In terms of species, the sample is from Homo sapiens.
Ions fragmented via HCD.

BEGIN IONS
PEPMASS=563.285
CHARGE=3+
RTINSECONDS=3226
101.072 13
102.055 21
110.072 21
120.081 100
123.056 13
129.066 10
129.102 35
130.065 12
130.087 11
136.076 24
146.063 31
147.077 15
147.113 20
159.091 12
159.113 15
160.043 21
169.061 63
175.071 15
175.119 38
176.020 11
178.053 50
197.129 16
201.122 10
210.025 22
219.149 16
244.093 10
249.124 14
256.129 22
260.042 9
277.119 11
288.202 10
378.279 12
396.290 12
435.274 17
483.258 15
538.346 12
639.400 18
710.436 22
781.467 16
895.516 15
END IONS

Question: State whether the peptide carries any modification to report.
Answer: No.

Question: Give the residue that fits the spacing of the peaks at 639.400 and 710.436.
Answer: The gap is 71.036, which matches alanine (A), residue mass 71.037.

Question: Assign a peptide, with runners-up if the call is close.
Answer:
1) SSVFEDQNAATHLIR 99%

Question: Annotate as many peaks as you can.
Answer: imm Q at 101.072, imm E at 102.055, imm H at 110.072, imm F at 120.081, a2 at 147.077, b2 at 175.071, y1 at 175.119, b3-18 at 256.129, y2 at 288.202, y4 at 538.346, y5 at 639.400, y6 at 710.436, y7 at 781.467, y8 at 895.516

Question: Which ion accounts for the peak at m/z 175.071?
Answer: m/z 175.071 is assigned as b2, that is, the first 2 residues (SS), charge 1+.

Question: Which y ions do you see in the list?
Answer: y1, y2, y4, y5, y6, y7 and y8.

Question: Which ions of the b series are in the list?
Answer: b2.

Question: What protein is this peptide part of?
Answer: [Pyruvate dehydrogenase [acetyl-transferring]]-phosphatase 1, mitochondrial (PDP1, Q9P0J1), residues 470 to 484.